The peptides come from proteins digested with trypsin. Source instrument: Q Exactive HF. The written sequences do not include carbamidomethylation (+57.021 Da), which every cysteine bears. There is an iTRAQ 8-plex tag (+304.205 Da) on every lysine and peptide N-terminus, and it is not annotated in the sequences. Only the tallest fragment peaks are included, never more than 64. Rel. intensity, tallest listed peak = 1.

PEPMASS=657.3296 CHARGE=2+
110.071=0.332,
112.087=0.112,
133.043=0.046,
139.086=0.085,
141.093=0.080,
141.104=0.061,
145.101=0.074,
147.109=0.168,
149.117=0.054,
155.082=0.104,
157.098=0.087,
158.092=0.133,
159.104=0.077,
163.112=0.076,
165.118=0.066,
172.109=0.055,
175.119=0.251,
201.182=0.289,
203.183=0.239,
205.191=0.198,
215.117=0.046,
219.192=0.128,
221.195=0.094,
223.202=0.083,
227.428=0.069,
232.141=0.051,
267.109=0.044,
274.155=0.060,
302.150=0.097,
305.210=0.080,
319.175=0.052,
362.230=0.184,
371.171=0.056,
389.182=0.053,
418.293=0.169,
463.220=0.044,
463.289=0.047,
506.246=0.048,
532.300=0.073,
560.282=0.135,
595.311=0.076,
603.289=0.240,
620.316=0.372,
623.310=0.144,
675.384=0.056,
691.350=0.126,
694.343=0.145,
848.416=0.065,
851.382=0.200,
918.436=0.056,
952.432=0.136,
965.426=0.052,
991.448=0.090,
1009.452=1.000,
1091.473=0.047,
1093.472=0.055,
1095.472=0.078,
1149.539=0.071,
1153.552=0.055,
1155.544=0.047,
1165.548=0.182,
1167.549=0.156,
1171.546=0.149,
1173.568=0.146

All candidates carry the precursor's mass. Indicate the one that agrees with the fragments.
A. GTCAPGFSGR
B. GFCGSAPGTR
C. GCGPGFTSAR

It's A: GTCAPGFSGR.

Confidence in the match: near certain
Fragment annotation:
ion	m/z
immonium R-NH3	112.087
immonium C(cam)	133.043
y1-NH3	158.092
y1	175.119
y2-NH3	215.117
y2	232.141
y3-NH3	302.150
cleaved tag	305.210
y3	319.175
b1	362.230
int. PGFS	389.182
b2	463.289
y5-NH3	506.246
a3	595.311
y6-NH3	603.289
y6	620.316
b3	623.310
y7	691.350
b4	694.343
b6	848.416
y8	851.382
y9	952.432